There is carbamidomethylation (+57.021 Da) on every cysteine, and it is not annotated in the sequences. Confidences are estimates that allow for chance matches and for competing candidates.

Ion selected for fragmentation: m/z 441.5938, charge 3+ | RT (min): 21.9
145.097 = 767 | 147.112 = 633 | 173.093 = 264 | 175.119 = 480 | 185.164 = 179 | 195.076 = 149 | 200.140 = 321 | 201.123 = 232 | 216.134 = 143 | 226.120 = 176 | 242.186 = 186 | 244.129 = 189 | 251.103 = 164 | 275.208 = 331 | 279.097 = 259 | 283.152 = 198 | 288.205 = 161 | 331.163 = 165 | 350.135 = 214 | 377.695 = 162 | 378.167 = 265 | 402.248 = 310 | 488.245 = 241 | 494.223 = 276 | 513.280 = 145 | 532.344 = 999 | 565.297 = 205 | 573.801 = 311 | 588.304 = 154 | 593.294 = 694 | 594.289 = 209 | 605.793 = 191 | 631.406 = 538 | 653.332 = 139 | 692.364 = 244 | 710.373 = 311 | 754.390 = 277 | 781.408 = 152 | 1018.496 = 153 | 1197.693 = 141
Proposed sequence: SKDYVVVSGLKK - near certain
Error: -0.7 ppm
Share of listed intensity explained: 43%
Measured neutral mass: 1321.760 Da
Order not shown by the fragments: S1-K2, S8-L10
Peak assignments:
y1: 147.112
y2: 275.208
y5: 532.344
y6: 631.406
b2: 216.134
b3: 331.163
b4: 494.223
b5: 593.294
b6: 692.364
a5: 565.297
internal VSG-H2O: 226.120
internal VSG: 244.129
internal DYV: 378.167

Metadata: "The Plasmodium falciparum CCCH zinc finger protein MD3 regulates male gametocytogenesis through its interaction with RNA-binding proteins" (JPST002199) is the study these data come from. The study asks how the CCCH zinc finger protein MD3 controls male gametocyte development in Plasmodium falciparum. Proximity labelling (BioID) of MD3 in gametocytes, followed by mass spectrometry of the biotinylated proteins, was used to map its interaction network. Sample conditions: organism: Plasmodium falciparum. Proteolysis: trypsin. The peptide ions were fragmented by HCD.